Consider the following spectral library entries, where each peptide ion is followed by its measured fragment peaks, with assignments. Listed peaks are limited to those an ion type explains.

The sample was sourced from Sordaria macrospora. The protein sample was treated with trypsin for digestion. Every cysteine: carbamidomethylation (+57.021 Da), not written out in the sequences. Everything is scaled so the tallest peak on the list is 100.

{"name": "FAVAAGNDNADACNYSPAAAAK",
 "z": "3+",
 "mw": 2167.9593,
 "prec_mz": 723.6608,
 "mz_values": [171.113, 191.118, 218.150, 219.113, 240.133, 242.150, 275.080, 289.187, 311.171, 318.181, 360.224, 382.208, 389.219, 460.254, 528.315, 615.347, 746.346, 778.406, 875.432, 892.453, 931.413, 1035.458, 1046.450, 1052.480, 1123.519, 1221.515, 1238.541],
 "intensity_values": [7, 22, 13, 63, 13, 7, 10, 18, 12, 32, 19, 11, 14, 11, 100, 93, 7, 51, 7, 57, 5, 10, 15, 31, 17, 5, 16],
 "annotation": ["internal AV", "a2", "y2", "b2", "internal PAA", "internal AVA", "internal CN", "y3", "internal PAAA", "b3", "y4", "internal PAAAA", "b4", "b5", "y6", "y7", "b8", "y8", "y9-NH3", "y9", "b10", "y10-NH3", "b11", "y10", "y11", "y12-NH3", "y12"]}
Reliability: very high, 99%

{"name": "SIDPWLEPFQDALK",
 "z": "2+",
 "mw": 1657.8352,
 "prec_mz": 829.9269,
 "mz_values": [120.081, 129.102, 130.086, 147.113, 159.091, 173.128, 185.091, 201.123, 213.087, 256.145, 284.139, 316.150, 331.232, 373.185, 397.223, 399.167, 488.214, 512.249, 526.264, 574.313, 581.270, 672.345, 712.366, 721.389, 818.439, 841.406, 929.472, 947.481, 1060.567, 1246.643, 1343.684],
 "intensity_values": [11, 6, 4, 5, 18, 23, 4, 9, 6, 22, 36, 8, 5, 5, 13, 15, 6, 4, 13, 3, 3, 25, 4, 3, 100, 3, 22, 51, 48, 20, 20],
 "annotation": ["F immonium", "y1-H2O", "y1-NH3", "y1", "W immonium", "a2", "internal DP-CO", "b2", "internal DP", "internal PW-CO", "internal PW", "b3", "y3", "internal PFQ", "internal PWL", "internal DPW", "internal PFQD", "internal IDPW", "internal PWLE", "y5", "b5-H2O", "y11(2+)", "b6", "y6", "y7", "b7", "y8-H2O", "y8", "y9", "y10", "y11"]}
Reliability: very high, 99%